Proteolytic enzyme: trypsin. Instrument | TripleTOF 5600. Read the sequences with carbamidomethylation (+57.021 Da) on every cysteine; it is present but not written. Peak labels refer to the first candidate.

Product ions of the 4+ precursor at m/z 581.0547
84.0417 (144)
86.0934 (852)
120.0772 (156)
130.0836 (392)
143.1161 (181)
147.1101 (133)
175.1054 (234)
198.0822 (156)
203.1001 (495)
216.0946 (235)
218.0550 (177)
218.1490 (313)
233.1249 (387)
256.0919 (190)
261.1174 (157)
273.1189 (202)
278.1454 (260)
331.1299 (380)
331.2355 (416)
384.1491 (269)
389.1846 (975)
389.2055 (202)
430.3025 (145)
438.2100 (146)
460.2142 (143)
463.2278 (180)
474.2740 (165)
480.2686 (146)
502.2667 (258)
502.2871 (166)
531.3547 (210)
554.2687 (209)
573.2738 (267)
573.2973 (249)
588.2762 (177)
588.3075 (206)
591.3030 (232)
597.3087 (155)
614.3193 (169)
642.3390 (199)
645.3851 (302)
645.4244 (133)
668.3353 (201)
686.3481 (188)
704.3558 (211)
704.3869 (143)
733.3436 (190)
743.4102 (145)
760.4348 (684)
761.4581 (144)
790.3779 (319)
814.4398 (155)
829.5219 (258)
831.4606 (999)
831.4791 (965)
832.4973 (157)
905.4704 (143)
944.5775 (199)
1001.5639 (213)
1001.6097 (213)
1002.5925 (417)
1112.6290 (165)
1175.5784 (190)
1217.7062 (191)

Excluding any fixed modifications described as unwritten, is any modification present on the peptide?
Negative.

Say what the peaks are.
147.1101 y(1)
218.1490 y(2)
331.2355 y(3)
430.3025 y(4)
531.3547 y(5)
645.3851 y(6)
760.4348 y(7)
831.4606 y(8)
1001.5639 y(10)
203.1001 b(2)
463.2278 b(4)
704.3558 b(6)
814.4398 y(8)-NH3
573.2738 b(5)-H2O
686.3481 b(6)-H2O
175.1054 a(2)
273.1189 internal-SQG
389.1846 internal-PYQ
502.2667 internal-PYQI

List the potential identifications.
TTPYQIACGISQGLADNTVIAK
Posterior probability: 99%

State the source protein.
Threonine--tRNA ligase 1, cytoplasmic (TARS1, P26639), residues 100 to 121.

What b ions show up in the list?
b2, b4 and b6.

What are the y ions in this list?
y1, y2, y3, y4, y5, y6, y7, y8 and y10.

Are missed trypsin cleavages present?
Zero.